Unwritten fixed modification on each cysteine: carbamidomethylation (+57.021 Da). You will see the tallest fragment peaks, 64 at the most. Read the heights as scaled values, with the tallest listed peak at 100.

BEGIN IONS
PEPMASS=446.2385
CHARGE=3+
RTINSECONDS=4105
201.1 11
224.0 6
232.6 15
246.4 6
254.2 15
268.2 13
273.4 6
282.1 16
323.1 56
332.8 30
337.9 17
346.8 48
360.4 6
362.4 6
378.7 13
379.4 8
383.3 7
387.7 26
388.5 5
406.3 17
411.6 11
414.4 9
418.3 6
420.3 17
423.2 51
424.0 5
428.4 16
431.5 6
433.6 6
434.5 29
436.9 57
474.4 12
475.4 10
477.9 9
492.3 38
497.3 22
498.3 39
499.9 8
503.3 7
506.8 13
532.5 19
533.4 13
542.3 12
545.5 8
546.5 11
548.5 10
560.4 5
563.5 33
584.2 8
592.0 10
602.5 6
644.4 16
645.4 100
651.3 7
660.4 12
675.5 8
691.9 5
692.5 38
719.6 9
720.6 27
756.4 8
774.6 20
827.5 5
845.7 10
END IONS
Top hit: QHLIAEFDEVK(+8)
P(correct): 99%
Other candidates: -
Modifications: a heavy SILAC label on K11
Monoisotopic mass: 1335.6914 Da
Explained intensity: 50%
Backbone bonds with an ion: 8 of 10
Stretches of unproven order: Q1-L3
Fragment assignments:
| m/z | ion |
|---|---|
| 254.2 | y2 +VK(+8) |
| 383.3 | y3 +E |
| 498.3 | y4 +D |
| 645.4 | y5 +F |
| 323.1 | y5++ |
| 774.6 | y6 +E |
| 423.2 | y7++ +A |
| 379.4 | b3 +QHL |
| 492.3 | b4 +I |
| 563.5 | b5 +A |
| 692.5 | b6 +E |
| 346.8 | b6++ |
| 420.3 | b7++ +F |
| 477.9 | b8++ +D |
| 542.3 | b9++ +E |
| 592.0 | b10++ +V |
| 827.5 | y7-H2O |
| 362.4 | b3-NH3 |
| 474.4 | b4-H2O |
| 273.4 | b5-H2O++ |
| 337.9 | b6-H2O++ |

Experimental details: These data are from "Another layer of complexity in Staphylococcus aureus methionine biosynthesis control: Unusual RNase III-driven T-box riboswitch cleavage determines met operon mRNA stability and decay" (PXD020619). The sample material stems from Staphylococcus aureus subsp. aureus str. Newman. The peptides come from proteins digested with trypsin. Precursor fragmentation: CID. Fragment masses are of low resolution, good to about 0.5 m/z.